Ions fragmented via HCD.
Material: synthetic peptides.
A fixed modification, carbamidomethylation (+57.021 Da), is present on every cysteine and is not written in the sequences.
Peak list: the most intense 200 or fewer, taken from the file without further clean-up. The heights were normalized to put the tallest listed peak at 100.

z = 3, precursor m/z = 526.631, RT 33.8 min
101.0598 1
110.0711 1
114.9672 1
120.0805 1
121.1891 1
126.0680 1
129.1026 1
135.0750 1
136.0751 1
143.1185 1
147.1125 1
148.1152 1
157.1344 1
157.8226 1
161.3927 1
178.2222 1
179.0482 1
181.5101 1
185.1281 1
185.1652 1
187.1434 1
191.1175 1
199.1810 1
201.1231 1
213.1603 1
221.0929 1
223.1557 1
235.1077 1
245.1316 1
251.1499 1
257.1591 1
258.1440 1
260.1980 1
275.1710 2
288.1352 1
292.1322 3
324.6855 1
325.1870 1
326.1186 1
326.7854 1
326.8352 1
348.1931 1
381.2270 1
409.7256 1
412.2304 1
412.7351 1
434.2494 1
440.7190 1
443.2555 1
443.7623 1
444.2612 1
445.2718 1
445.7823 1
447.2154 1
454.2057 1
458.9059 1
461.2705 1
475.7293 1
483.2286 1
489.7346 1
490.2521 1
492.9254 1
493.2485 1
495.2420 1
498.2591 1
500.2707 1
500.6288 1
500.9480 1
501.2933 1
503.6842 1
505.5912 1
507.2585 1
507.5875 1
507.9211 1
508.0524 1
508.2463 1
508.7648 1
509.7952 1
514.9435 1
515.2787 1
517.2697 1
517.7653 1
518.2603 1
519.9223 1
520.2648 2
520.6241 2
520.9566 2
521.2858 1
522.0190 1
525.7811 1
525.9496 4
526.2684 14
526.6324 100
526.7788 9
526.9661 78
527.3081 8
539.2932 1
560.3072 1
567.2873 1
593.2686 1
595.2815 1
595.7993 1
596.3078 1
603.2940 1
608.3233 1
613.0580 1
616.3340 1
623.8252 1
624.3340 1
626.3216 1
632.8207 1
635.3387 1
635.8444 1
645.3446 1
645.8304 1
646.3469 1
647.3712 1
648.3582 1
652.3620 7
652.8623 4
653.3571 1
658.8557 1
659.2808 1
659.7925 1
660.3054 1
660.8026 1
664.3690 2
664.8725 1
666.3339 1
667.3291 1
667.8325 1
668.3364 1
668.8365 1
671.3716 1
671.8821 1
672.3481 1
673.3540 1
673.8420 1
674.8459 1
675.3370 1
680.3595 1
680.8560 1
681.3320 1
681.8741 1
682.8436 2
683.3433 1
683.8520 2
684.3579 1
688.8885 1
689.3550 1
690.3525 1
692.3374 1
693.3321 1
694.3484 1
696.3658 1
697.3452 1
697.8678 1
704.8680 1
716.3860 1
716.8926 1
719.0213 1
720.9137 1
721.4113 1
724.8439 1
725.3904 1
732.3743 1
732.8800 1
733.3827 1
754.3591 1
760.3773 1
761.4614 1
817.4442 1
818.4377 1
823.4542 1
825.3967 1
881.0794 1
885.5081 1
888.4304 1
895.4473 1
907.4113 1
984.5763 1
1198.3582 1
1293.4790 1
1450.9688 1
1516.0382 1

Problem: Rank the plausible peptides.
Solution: HLIHFLKEIGDQK
Conf.: very high, 99%

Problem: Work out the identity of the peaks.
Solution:
ion	m/z
Imm-H	110.0711
Imm-F	120.0805
y1-H2O	129.1026
y1	147.1125
a2	223.1557
b2	251.1499
y2-H2O	257.1591
y2-NH3	258.1440
y2	275.1710
b5++	324.6855
b5++ isotope	325.1870
b6++	381.2270
b7++	445.2718
y4	447.2154
b4	501.2933
b8++	509.7952
p-H2O+++	520.6241
p-NH3+++	520.9566
p+++	526.6324
p+++ isotope	526.9661
y9++	539.2932
y5	560.3072
b5	648.3582
b11++	652.3620
b11++ isotope	652.8623
y11++	664.3690
y11++ isotope	664.8725
y6	689.3550
y6 isotope	690.3525
b12++	716.3860
b12++ isotope	716.8926
y12++	720.9137
y12++ isotope	721.4113
y7	817.4442

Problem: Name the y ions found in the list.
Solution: y1, y2, y4, y5, y6, y7, y9, y11 and y12.

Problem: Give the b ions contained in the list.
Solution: b2, b4, b5, b6, b7, b8, b11 and b12.

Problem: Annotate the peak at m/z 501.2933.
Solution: Identity of m/z 501.2933: b4 - the first 4 residues (HLIH), charge 1+.